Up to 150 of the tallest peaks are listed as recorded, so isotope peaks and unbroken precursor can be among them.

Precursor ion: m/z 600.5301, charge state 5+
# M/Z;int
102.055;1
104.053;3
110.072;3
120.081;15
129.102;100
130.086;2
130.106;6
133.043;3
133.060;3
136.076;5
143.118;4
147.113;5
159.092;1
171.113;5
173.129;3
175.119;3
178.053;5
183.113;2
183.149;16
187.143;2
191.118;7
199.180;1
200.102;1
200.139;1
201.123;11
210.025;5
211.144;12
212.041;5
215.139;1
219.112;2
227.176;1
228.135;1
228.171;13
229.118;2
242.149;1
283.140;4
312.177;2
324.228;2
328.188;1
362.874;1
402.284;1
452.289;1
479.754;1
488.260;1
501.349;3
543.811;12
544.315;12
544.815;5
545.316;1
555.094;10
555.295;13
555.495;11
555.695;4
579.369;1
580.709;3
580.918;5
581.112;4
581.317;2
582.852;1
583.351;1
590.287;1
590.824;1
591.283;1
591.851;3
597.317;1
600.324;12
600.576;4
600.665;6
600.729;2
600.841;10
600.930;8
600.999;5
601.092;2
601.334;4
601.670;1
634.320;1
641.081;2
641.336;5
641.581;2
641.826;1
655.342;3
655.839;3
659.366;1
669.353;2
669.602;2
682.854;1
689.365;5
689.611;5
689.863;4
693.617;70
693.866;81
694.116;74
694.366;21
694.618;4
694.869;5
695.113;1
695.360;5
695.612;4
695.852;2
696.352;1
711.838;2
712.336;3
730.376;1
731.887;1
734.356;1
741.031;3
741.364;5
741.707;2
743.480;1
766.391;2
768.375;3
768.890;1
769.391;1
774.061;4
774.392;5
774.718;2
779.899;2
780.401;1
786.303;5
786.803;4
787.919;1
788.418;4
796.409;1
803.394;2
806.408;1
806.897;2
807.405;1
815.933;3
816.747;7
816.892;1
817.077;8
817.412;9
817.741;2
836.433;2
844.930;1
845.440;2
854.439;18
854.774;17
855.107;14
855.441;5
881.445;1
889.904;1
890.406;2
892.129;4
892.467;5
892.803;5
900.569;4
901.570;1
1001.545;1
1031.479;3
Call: VKPLLQVSRQEEEMMAKEEELVKVR
Match confidence: high, 90%
PTMs: none
Molecular formula: C129H224N36O41S2
Theoretical neutral mass: 2997.5991 Da
Share of listed intensity explained: 22%
Backbone bonds with an ion: 14 of 24
Taxon: Homo sapiens
Stretches of unproven order: S8-E12, M14-K17, E20-L21, K23-V24
Assignments: imm(E) at 102.055, imm(M) at 104.053, y1 at 175.119, b2-NH3 at 211.144, b2 at 228.171, y3 at 402.284, y12^3+ at 488.260, y4 at 501.349, y23^5+ at 555.094, y23^5+ 13C at 555.295, y23^5+ 13C2 at 555.495, y23^5+ 13C3 at 555.695, y24^5+ at 580.709, y10-H2O^2+ at 591.851, y12^2+ at 731.887, y18^3+ at 741.031, y18^3+ 13C at 741.364, y6 at 743.480, y19^3+ at 774.061, y19^3+ 13C at 774.392, y13^2+ at 796.409, y20^3+ at 816.747, y20^3+ 13C at 817.077, y20^3+ 13C2 at 817.412, y20^3+ 13C3 at 817.741, y21^3+ at 854.439, y21^3+ 13C at 854.774, y21^3+ 13C2 at 855.107, y21^3+ 13C3 at 855.441, y22^3+ at 892.129, y22^3+ 13C at 892.467, y22^3+ 13C2 at 892.803, y8 at 1001.545

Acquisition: Sample organism: Homo sapiens. Experimental condition: strain: HUVEC; material: endothelial cell lysate immunoprecipitate; treatment: VEGF; time: 60 min; method: nanoLC-MS/MS Q Exactive, label-free DDA. Protease: trypsin. Fragmentation mode: HCD.